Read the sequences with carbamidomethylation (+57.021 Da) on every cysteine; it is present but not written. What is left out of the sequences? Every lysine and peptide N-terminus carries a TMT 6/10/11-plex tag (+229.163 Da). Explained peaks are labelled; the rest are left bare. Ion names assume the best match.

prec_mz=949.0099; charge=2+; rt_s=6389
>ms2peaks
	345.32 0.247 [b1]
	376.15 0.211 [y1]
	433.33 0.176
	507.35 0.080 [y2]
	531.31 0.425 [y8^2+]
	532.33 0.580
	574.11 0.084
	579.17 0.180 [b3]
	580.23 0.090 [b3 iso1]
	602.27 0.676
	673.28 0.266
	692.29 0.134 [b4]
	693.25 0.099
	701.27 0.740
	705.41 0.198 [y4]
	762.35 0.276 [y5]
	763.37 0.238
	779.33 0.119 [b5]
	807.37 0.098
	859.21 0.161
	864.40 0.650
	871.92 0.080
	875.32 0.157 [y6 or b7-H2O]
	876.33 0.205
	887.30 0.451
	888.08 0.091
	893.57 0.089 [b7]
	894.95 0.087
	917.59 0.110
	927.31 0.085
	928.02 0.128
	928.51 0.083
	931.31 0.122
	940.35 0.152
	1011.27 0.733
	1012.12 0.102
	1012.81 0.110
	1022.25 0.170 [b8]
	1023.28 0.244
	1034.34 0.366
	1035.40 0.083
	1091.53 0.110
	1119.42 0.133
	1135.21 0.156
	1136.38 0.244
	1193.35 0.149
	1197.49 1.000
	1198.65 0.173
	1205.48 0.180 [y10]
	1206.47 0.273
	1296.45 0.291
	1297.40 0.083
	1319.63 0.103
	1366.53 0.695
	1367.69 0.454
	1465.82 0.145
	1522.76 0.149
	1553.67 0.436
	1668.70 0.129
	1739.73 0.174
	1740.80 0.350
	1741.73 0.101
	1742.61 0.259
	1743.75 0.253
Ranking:
  DFSISGGELGPTMK (90%)
Molecular formula: C78[13C]8H139N17[15N]2O26S
Theoretical neutral mass: 1896.0068 Da
Precursor mass error: -0.8 ppm
Bond coverage: 11 of 13
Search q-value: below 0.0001
Measured neutral mass: 1896.005 Da

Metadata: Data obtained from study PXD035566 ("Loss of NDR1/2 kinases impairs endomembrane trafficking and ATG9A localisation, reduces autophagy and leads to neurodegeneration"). Taxon: Mus musculus. Experimental condition: strain: C57BL/6J background; material: hippocampus; time: postnatal day 20; extract: total proteome (phospho-enrichment flow-through), high-pH reversed-phase fraction; tmt mix: 5 control and 5 Ndr1/2 double knockout hippocampi; fraction: high-pH fraction 4. The proteins had been digested by trypsin. Spectra from Orbitrap Eclipse, fragmentation method CID. Fragment masses are of low resolution, good to about 0.5 m/z.